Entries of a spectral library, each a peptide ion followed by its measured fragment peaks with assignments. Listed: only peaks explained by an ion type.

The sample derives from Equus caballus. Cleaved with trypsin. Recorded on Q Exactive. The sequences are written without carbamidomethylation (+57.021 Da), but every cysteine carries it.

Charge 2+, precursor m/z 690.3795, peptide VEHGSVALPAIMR
- 1014.5802 (rel. int. 594) = y10
- 957.5518 (rel. int. 241) = y9
- 870.5216 (rel. int. 208) = y8
- 771.4528 (rel. int. 271) = y7
- 587.3341 (rel. int. 208) = y5
- 576.3249 (rel. int. 204) = y11++
- 366.1780 (rel. int. 280) = b3
- 195.0880 (rel. int. 205) = internal-HG
- 175.1189 (rel. int. 317) = y1
- 110.0719 (rel. int. 1000) = imm H
Est. probability: 99%